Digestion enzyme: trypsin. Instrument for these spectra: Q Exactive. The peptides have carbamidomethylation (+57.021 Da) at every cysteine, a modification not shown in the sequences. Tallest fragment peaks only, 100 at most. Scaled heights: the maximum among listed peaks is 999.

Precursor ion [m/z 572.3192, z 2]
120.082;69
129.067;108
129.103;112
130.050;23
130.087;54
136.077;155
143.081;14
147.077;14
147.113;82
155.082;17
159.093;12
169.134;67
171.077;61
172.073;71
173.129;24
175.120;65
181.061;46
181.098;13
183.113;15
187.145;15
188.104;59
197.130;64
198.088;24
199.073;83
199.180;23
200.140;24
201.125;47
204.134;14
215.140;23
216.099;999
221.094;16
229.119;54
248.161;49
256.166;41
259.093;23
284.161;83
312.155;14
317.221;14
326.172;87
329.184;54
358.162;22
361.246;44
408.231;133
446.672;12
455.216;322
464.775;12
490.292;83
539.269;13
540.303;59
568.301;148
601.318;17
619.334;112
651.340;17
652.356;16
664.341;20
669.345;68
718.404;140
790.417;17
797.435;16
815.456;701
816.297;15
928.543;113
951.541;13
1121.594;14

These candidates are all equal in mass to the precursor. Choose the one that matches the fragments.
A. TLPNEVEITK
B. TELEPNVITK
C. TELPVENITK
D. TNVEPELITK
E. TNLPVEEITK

Choose E, TNLPVEEITK. The matched b and y ions number 6 for A, 3 for B, 5 for C, 6 for D and 12 for E.

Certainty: 99%
Assignments: 129.103: y1-H2O | 130.087: y1-NH3 | 147.113: y1 | 169.134: int(PV-CO) | 187.145: int(IT-CO) | 188.104: a2 | 197.130: int(PV) | 198.088: b2-H2O | 199.073: b2-NH3 | 201.125: int(VE-CO) | 215.140: int(IT) | 216.099: b2 | 229.119: int(VE) | 248.161: y2 | 259.093: int(EE) | 312.155: b3-NH3 | 326.172: int(PVE) | 329.184: b3 | 358.162: int(VEE) | 361.246: y3 | 408.231: y7^2 | 455.216: int(PVEE) | 464.775: y8^2 | 490.292: y4 | 568.301: int(PVEEI) | 601.318: y5-H2O | 619.334: y5 | 669.345: int(PVEEIT) | 718.404: y6 | 797.435: y7-H2O | 815.456: y7 | 928.543: y8